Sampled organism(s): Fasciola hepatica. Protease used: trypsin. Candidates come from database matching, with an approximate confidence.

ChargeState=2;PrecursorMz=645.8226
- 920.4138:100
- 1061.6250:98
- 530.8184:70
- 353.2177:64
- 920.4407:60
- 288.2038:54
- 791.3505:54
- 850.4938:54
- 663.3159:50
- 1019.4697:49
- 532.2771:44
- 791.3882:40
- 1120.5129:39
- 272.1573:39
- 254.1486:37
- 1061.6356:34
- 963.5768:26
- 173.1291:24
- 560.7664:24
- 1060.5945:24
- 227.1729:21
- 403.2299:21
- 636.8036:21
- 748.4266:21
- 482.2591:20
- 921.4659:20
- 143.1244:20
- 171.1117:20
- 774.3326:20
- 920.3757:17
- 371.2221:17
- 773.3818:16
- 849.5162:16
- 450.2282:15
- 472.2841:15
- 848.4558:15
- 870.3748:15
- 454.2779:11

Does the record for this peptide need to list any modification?
None to report.

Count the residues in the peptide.
Its length is 11 residues.

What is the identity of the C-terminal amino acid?
Arginine, R.

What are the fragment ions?
171.1117 (b2+); 254.1486 (b3-H2O+); 272.1573 (b3+); 288.2038 (y2+); 353.2177 (b4-H2O+); 371.2221 (b4+); 403.2299 (y3+); 482.2591 (b5-H2O+); 532.2771 (y4+); 560.7664 (y9++); 636.8036 (prec-H2O++); 663.3159 (y5+); 774.3326 (y6-NH3+); 920.4138 (y7+); 1019.4697 (y8+); 1120.5129 (y9+)

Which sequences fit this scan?
GLTVEQMEDLR
Confidence in the match: 99%

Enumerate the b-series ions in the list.
b2, b3 and b4.

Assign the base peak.
The ion at m/z 920.4138 is y7+, corresponding to the last 7 residues (EQMEDLR), charge 1+.

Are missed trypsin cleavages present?
None were missed.

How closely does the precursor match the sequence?
Expected m/z 645.8216; deviation +1.6 ppm.